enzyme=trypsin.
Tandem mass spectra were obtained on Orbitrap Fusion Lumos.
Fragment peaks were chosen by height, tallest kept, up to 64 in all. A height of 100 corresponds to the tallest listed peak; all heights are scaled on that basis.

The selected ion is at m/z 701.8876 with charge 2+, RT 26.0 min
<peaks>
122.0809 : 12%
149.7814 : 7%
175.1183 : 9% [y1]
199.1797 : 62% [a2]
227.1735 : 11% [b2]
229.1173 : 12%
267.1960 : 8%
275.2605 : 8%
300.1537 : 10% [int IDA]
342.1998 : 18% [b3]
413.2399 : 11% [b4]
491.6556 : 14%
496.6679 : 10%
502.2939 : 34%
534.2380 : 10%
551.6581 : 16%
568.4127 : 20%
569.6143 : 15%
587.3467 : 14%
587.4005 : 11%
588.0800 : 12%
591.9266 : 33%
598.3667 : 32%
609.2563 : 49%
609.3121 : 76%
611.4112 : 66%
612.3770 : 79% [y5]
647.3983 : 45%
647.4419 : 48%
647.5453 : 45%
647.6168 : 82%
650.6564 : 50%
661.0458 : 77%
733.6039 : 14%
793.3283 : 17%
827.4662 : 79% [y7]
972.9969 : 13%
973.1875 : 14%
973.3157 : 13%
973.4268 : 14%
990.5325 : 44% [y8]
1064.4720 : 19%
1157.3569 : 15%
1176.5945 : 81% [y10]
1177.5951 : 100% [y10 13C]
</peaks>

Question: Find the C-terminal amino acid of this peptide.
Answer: Arginine [R].

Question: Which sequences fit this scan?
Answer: IIDAYSQPLLNR - 0.99

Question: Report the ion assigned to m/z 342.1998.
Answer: At m/z 342.1998: b3, corresponding to the first 3 residues (IID), charge 1+.

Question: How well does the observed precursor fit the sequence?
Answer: Compared with the calculated m/z (701.8881), the error amounts to -0.7 ppm.

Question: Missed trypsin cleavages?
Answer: There are none.

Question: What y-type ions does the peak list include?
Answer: y1, y5, y7, y8 and y10.